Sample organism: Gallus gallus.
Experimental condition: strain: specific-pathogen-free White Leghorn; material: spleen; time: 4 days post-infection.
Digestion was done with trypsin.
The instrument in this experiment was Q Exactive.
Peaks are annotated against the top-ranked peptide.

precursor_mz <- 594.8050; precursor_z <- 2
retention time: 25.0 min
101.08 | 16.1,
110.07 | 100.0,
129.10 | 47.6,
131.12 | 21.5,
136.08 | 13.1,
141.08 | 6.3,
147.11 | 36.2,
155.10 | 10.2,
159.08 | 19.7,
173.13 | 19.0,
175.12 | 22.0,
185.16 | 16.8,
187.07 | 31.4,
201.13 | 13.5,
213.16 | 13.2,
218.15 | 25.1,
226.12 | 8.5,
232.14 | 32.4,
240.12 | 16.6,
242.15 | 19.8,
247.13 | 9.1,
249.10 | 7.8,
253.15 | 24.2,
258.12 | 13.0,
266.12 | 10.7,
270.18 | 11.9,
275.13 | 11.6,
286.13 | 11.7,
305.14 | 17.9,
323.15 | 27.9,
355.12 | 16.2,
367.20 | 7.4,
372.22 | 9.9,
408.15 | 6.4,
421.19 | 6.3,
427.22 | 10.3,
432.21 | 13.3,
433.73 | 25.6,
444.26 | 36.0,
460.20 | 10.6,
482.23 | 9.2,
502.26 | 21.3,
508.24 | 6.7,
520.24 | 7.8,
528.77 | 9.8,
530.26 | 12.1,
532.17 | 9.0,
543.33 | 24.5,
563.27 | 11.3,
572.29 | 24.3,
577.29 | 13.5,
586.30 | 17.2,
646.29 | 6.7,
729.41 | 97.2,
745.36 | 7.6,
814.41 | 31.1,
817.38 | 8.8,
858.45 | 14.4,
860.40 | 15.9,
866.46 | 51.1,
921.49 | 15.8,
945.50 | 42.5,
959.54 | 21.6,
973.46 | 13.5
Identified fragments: 175.12: y1; 444.26: y4; 543.33: y5; 729.41: y6; 866.46: y7; 433.73: y7 2+; 502.26: y8 2+; 323.15: b3; 460.20: b4; 646.29: b5; 745.36: b6; 427.22: y4-NH3; 305.14: b3-H2O; 432.21: a4; 586.30: precursor-NH3 2+; 110.07: H immonium
Sequence: GQHHWVPATR
Assignment confidence: 0.99
Calculated monoisotopic mass: 1187.5948 Da; Intensity explained: 39%; Bonds covered: 6 of 9; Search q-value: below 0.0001; From protein: Acyl-coenzyme A thioesterase 8 (ACOT8, A0A8V0YMJ0); Position in protein: 101-110; Species: Gallus gallus